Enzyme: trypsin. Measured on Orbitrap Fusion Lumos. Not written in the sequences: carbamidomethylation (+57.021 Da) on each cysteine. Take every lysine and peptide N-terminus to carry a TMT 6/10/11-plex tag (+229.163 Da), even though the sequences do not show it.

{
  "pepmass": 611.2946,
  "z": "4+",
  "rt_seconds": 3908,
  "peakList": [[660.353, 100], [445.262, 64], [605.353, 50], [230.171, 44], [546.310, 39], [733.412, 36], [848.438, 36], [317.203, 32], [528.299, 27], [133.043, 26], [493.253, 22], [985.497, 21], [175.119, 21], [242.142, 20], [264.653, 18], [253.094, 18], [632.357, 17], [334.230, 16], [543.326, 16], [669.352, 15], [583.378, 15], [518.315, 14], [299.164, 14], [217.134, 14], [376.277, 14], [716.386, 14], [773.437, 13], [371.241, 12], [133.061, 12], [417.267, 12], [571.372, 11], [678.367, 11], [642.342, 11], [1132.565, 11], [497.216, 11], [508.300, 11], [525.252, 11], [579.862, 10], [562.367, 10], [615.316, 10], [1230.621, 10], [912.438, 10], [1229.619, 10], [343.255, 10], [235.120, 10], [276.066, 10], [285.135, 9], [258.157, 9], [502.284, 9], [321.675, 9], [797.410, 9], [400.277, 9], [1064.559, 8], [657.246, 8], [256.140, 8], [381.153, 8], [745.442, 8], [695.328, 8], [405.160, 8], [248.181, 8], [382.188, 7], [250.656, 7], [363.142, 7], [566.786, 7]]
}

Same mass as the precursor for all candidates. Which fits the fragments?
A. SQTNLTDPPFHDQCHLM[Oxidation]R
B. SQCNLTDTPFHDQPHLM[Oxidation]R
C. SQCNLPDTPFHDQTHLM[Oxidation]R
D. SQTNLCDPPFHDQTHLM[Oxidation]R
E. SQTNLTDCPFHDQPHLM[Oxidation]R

E. Matched b and y ion counts: 6 for A, 7 for B, 3 for C, 6 for D and 10 for E.

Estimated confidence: secure, 99%
Fragment matches: 175.119 y1, 669.352 y5, 797.410 y6, 912.438 y7, 525.252 y8^2, 317.203 b1, 445.262 b2, 546.310 b3, 660.353 b4, 773.437 b5, 258.157 y2-CH4SO, 371.241 y3-CH4SO, 508.300 y4-CH4SO, 605.353 y5-CH4SO, 733.412 y6-CH4SO, 848.438 y7-CH4SO, 985.497 y8-CH4SO, 493.253 y8-CH4SO^2, 1132.565 y9-CH4SO, 1229.619 y10-CH4SO, 528.299 b3-H2O, 642.342 b4-H2O, 417.267 a2, 518.315 a3, 632.357 a4, 745.442 a5, 381.153 internal-HDQ, 382.188 internal-PFH, 405.160 internal-CPF, 497.216 internal-PFHD, 133.043 C(cam) immonium, 230.171 cleaved tag, 1230.621 y10-CH4SO+i